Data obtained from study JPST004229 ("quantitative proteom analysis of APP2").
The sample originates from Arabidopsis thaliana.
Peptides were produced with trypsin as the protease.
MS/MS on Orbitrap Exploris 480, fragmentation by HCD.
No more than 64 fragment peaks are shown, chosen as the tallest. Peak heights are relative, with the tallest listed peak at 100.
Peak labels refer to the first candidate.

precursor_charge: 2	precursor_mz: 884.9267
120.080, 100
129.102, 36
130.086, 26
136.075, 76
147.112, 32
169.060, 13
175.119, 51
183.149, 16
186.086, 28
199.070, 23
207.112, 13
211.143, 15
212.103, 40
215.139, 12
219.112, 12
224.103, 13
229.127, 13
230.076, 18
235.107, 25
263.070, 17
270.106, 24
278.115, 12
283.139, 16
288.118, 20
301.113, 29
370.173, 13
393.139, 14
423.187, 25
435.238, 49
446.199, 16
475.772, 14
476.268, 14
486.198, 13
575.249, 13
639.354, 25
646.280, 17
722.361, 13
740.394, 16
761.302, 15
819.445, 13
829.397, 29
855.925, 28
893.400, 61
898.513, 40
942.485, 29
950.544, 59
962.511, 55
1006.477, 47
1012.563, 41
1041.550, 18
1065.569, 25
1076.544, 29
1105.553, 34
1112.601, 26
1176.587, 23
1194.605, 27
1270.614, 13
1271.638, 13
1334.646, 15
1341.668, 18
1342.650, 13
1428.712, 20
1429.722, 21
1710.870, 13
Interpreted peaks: {"y1": 147.112, "y3": 423.187, "y8": 893.400, "y9": 1006.477, "y10": 1105.553, "y11": 1176.587, "y13": 1334.646, "b3": 288.118, "y1-H2O": 129.102, "y1-NH3": 130.086, "y8-CH4SO": 829.397, "y9-CH4SO": 942.485, "y10-CH4SO": 1041.550, "b2-H2O": 199.070, "b3-H2O": 270.106, "b6-H2O": 575.249, "b7-H2O": 646.280, "imm(F)": 120.080}
Top candidate: ESAFSAAVLGDNALM[Oxidation]EK (firm, 99%)
Mass error: +2.2 ppm
Explained intensity: 35%
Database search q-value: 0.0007
Residues whose order the peaks leave open: E1-A3, S5-A6, G10-L14, M15-E16
Likely interfering peptide: ANDFDM[Oxidation]YAPNASFEDPLTHAQGVK, charge 3, m/z 885.40; its peaks: b2 186.086, b3 301.113, y6 639.354, y9 950.544, y10 1065.569, y11 1194.605, y12 1341.668, y13 1428.712